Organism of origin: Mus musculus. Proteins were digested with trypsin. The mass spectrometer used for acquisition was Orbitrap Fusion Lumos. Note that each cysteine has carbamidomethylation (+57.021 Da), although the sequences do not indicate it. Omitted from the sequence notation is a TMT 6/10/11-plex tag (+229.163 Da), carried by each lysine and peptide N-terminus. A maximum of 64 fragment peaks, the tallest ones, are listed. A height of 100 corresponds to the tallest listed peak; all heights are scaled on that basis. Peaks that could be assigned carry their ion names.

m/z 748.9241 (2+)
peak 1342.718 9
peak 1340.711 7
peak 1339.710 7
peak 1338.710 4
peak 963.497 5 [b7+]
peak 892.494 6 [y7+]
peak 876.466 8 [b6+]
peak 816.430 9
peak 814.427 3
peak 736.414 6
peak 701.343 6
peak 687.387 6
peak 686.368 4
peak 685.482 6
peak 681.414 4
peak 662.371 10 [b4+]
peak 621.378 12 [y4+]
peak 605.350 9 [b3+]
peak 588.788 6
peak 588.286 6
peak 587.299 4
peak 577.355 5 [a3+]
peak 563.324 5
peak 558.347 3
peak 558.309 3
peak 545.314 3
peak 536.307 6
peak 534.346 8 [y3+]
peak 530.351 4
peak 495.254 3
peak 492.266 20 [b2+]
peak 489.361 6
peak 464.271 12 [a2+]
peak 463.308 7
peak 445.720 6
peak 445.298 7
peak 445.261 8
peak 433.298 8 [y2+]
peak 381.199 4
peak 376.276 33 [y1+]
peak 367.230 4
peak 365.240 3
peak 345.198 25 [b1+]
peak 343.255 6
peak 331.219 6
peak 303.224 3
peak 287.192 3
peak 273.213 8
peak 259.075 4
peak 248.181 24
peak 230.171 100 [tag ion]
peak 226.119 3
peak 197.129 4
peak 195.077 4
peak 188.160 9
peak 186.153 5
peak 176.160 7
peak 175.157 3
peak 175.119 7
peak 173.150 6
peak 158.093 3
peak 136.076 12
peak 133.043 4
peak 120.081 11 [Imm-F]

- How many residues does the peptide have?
  Residue count: 10.

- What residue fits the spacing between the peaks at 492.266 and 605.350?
  Spacing 113.084 -> leucine or isoleucine (L/I), residue mass 113.084.

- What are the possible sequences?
  DFIGVDSTGK
Estimated confidence: confident, 99%
Next best: none found

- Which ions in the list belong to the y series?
  y1, y2, y3, y4 and y7.

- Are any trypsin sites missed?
  No site was missed.

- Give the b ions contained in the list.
  b1, b2, b3, b4, b6 and b7.

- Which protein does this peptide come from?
  Translation initiation factor eIF2B subunit gamma (Eif2b3, B1AUN2), residues 156 to 165.